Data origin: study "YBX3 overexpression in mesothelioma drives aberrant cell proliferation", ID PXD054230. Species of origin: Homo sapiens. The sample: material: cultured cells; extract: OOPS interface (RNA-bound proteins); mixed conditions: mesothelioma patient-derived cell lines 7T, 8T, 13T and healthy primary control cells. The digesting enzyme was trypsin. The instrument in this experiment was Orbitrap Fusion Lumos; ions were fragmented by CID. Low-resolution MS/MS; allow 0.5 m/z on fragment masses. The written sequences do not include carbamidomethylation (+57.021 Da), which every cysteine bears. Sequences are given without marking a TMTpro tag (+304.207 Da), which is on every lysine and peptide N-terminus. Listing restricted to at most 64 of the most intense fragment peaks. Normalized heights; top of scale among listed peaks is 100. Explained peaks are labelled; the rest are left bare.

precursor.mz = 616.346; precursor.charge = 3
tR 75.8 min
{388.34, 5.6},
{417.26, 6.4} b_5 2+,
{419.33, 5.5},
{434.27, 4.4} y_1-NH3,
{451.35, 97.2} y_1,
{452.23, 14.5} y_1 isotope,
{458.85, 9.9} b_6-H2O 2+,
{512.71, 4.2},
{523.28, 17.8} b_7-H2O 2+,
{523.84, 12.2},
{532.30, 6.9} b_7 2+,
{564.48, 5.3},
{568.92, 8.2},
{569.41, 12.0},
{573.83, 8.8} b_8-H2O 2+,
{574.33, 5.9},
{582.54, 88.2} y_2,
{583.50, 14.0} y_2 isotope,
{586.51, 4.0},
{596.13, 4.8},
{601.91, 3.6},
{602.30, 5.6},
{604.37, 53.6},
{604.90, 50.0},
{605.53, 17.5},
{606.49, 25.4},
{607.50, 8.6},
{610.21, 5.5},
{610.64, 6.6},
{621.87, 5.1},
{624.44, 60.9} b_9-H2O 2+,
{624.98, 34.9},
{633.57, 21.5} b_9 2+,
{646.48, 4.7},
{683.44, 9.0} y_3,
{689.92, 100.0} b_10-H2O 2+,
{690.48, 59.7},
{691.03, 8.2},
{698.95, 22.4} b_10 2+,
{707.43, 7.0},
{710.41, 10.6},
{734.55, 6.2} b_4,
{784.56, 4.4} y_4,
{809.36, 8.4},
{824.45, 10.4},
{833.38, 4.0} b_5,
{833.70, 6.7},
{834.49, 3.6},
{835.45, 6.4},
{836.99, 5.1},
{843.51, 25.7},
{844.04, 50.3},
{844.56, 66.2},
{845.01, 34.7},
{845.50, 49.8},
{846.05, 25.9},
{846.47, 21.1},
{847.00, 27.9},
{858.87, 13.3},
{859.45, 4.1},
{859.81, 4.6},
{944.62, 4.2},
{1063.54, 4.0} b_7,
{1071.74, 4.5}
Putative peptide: LQGMVTETTMK
Assignment confidence: 90%
PTMs: only the fixed ones; Molecular formula: C67[13C]14H141N15[15N]4O24S2; Theoretical neutral mass: 1846.0189 Da; Intensity explained: 40%; Bonds covered: 6 of 10; Protein match: Kinesin-like protein KIF23 (KIF23, Q02241); Organism: Homo sapiens; Neutral mass: 1846.016 Da; Order not fixed by the main ion series: L1-M4, T6-E7